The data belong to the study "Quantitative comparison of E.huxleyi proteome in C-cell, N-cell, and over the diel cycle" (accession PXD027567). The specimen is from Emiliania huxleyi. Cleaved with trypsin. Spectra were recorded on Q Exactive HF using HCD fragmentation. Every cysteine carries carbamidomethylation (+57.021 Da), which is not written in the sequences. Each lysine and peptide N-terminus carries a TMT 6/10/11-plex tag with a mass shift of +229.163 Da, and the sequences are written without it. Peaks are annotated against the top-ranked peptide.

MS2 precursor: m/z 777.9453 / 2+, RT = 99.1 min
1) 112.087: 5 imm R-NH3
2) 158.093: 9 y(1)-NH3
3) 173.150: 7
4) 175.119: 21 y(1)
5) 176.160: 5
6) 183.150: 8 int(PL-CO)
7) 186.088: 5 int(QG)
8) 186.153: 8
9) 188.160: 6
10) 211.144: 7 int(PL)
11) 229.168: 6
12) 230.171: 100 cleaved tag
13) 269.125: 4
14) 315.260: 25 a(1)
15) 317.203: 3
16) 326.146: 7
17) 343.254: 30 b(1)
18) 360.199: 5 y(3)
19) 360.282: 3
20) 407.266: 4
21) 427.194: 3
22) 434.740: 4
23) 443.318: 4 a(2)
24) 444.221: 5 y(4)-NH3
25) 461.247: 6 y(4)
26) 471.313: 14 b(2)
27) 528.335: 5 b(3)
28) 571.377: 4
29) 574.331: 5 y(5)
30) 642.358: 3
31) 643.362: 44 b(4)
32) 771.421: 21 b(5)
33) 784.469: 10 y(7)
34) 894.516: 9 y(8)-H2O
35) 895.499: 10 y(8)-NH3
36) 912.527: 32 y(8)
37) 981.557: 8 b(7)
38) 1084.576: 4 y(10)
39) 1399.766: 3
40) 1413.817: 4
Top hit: LQGDQPLLTGQR
Chance of being right: 99%
Molecular formula: C64[13C]4H116N19[15N]O21; Calculated mass: 1553.8728 Da; Matched intensity: 84%; Bond coverage: 9 of 11; Stretches of unproven order: P6-L7, G10-Q11